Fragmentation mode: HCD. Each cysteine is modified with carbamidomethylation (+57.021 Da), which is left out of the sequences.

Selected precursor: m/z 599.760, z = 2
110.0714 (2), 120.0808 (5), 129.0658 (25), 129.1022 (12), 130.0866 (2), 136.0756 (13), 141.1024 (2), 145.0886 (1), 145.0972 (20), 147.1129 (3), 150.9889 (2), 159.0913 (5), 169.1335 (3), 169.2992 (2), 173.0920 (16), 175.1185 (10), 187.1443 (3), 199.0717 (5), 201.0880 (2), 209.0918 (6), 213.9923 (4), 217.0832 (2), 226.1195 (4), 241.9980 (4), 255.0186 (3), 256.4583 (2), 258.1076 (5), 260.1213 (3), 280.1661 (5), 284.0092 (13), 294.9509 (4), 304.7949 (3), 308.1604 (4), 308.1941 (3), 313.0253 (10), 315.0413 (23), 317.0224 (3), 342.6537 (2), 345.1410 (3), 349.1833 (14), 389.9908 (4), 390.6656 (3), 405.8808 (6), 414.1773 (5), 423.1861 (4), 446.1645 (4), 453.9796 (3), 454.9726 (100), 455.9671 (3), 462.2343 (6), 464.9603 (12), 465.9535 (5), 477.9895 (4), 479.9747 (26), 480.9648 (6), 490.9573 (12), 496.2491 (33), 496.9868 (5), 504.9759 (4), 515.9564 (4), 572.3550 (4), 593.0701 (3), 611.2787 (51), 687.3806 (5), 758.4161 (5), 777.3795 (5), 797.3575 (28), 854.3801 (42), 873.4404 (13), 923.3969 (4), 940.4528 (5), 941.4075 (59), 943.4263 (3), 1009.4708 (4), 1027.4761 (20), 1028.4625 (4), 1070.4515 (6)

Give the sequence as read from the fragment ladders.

Given a precursor m/z of 599.760 and a charge of 2+, the neutral mass equals 1197.505 Da.

y ladder from the C-terminus, baseline water + proton = 19.018:
y1 175.1185: +156.1007 = R
y3 349.1833: +174.0648 = a gap consistent with S + S
y4 496.2491: +147.0658 = F
y5 611.2787: +115.0296 = D
y6 797.3575: +186.0788 = W
y7 854.3801: +57.0226 = G
y8 941.4075: +87.0274 = S
y9 1070.4515: +129.0440 = E
Intact peptide (MH+) less the final y ion: 128.06 = a gap (could be Q, or A + G, in either order)

For the b series, read from the N-terminus and start from a proton (1.007):
b ion 129.0658: +128.0585 = a gap (could be Q, or A + G, in either order)
b ion 258.1076: +129.0418 = E
b ion 345.1410: +87.0334 = S

Combined: [128.0585 Da]ESGWDF[174.0648 Da]R. These steps give only the mass of each gap.

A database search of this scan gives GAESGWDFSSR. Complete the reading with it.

128.0585 = GA (calculated 128.059)
174.0648 = SS (calculated 174.064)
Its calculated mass is 1197.505 Da, and the precursor gives 1197.505.

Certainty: 99%
Fragment assignments: imm. F = 120.0808 | b2 = 129.0658 | imm. W = 159.0913 | y1 = 175.1185 | b3 = 258.1076 | b4 = 345.1410 | y3 = 349.1833 | y6-NH3++ = 390.6656 | int SGWD = 446.1645 | y4 = 496.2491 | y5 = 611.2787 | y6 = 797.3575 | y7 = 854.3801 | y8-H2O = 923.3969 | y8 = 941.4075 | y9 = 1070.4515